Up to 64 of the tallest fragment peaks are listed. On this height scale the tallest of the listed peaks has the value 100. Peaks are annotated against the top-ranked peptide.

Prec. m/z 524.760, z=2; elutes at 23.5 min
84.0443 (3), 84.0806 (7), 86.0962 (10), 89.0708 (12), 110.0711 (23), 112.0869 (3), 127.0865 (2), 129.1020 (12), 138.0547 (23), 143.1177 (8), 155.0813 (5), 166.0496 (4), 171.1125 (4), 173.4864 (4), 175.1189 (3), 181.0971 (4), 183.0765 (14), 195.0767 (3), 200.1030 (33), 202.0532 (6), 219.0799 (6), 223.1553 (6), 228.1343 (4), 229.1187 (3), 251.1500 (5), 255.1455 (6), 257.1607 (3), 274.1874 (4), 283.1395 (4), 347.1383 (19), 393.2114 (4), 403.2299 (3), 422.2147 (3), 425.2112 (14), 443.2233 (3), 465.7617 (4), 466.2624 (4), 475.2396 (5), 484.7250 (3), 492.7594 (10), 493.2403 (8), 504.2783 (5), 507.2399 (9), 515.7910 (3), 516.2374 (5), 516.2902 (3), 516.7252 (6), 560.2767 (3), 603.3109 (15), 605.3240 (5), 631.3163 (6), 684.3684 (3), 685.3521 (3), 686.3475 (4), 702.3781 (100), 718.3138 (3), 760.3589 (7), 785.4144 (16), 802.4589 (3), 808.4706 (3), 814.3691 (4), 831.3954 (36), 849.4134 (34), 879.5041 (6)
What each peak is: 702.3781 [y6], 831.3954 [y7-H2O], 849.4134 [y7], 200.1030 [b2], 347.1383 [b3], 785.4144 [y7-CH4SO], 425.2112 [y7++], 183.0765 [b2-NH3], 492.7594 [precursor-CH4SO++], 605.3240 [y5], 504.2783 [y4], 283.1395 [b3-CH4SO], 274.1874 [y2], 393.2114 [y7-CH4SO++], 257.1607 [y2-NH3], 684.3684 [y6-H2O], 112.0869 [immonium R-NH3], 84.0443 [immonium E-H2O], 403.2299 [y3], 685.3521 [y6-NH3]
Suggested sequence: AQM[+15.9949]PTTERV
Confidence in the match: 99%
Not ruled out: -
PTMs: oxidation on M3 | Molecular formula: C42H73N13O16S | Intensity explained: 54% | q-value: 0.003 | From protein: Caspase-1 (CASP1, P29466) | Location: 384-392 | Measured neutral mass: 1047.505 Da | Residues whose order the peaks leave open: A1-Q2, R8-V9

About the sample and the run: The sample under study is from Homo sapiens. Recorded for this sample: run type: fraction series; strain: SK-N-MC expressing HLA-A*02:01; material: cells; health: Ewing sarcoma; treatment: interferon gamma; dose: 100 IU/mL; time: 24 h; extract: HLA class I peptides (bb7.2 immunoprecipitation); fraction: 1. Prep note: protease digestion skipped. Precursors were fragmented using HCD; instrument: Orbitrap Fusion.